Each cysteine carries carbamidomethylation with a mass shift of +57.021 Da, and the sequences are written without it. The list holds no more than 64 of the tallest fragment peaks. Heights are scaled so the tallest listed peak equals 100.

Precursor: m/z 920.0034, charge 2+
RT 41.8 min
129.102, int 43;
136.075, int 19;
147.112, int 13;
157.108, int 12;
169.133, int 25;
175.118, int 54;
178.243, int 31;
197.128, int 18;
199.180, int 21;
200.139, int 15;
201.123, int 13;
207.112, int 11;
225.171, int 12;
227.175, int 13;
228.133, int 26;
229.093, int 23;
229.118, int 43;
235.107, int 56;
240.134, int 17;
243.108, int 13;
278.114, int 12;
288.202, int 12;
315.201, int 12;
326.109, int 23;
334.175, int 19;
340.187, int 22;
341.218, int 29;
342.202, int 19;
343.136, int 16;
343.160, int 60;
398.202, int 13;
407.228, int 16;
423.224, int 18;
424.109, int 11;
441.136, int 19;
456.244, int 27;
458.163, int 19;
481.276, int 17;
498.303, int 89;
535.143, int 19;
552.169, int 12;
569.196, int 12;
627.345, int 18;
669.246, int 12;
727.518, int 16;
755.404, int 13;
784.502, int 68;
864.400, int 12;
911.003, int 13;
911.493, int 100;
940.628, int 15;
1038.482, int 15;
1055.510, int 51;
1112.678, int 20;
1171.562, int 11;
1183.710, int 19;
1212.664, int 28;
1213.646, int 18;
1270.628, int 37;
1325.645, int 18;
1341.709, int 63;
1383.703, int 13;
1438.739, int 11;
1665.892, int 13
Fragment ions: no assignments
First choice: unknown
Precursor neutral mass: 1837.992 Da

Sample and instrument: The sample material stems from Prevotella intermedia ATCC 25611 = DSM 20706. Recorded for this sample: strain: ATCC 25611; medium: brain-heart infusion and tryptic soy broth with hemin, vitamin K and cysteine; time: 24 h growth. The peptides result from digestion with trypsin. Analysis was carried out on Orbitrap Fusion Lumos.